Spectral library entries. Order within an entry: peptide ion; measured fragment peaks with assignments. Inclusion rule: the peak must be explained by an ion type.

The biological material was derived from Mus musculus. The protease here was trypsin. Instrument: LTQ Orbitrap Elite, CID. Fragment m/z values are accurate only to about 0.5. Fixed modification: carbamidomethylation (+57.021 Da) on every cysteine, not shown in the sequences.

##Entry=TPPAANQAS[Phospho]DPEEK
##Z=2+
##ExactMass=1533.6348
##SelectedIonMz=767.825
|m/z|int|ion|
|---|---|---|
|502.17|0.146|y4|
|503.18|0.040|y4 M+1|
|619.90|0.122|y12-H3PO4^2|
|668.88|0.146|y12^2|
|717.47|0.043|y13^2|
|718.90|1.000|precursor-H3PO4^2|
|820.38|0.016|b9-H3PO4|
|935.39|0.058|b10-H3PO4|
|936.35|0.021|b10-H3PO4 M+1|
|999.44|0.015|y9-H3PO4|
|1033.27|0.058|b10|
|1034.36|0.032|b10 M+1|
|1097.39|0.022|y9|
|1238.58|0.026|y12-H3PO4|
|1336.47|0.035|y12|
|1337.54|0.028|y12 M+1|
Probability correct: 0.99